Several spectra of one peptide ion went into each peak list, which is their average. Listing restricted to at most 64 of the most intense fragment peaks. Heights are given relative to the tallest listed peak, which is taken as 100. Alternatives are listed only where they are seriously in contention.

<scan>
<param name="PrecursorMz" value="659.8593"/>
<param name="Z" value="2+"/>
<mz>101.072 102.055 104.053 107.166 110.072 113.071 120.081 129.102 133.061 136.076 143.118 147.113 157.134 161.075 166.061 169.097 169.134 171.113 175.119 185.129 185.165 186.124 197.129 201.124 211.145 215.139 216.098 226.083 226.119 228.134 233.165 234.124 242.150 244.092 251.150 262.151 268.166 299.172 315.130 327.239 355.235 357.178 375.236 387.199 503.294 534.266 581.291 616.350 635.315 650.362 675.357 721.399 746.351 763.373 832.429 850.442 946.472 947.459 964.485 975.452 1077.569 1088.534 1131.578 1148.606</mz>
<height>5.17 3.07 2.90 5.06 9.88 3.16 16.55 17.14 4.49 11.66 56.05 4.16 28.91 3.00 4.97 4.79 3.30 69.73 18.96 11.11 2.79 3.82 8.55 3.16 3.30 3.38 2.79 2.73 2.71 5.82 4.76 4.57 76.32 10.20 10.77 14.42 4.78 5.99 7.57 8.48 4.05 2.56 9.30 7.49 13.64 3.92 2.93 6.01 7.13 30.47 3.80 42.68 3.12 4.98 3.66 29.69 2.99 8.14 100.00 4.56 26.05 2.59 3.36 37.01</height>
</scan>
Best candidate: AVAINEAFQISR (prob. 99%)
Formula: C58H95N17O18
Calculated mass: 1317.7041 Da
Intensity explained: 80%
Source protein: Malate:quinone oxidoreductase (mqo, P33940)
Protein positions: 105-116
Organism: Escherichia coli
Order not fixed by the main ion series: A1-V2
Ions assigned: 175.119 = y(1) | 262.151 = y(2) | 375.236 = y(3) | 503.294 = y(4) | 650.362 = y(5) | 721.399 = y(6) | 850.442 = y(7) | 964.485 = y(8) | 1077.569 = y(9) | 1148.606 = y(10) | 171.113 = b(2) | 242.150 = b(3) | 355.235 = b(4) | 832.429 = y(7)-18 | 946.472 = y(8)-18 | 947.459 = y(8)-17 | 1131.578 = y(10)-17 | 581.291 = b(6)-17 | 143.118 = a(2) | 327.239 = a(4) | 157.134 = internal AI-28 | 185.129 = internal AI | 201.124 = internal IS | 216.098 = internal NE-28 | 226.083 = internal NE-18 | 228.134 = internal IN | 244.092 = internal NE | 299.172 = internal AIN | 315.130 = internal NEA | 357.178 = internal INE | 101.072 = Imm-Q | 102.055 = Imm-E | 120.081 = Imm-F

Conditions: Source organism: Escherichia coli. The technique used to fragment the peptides was HCD.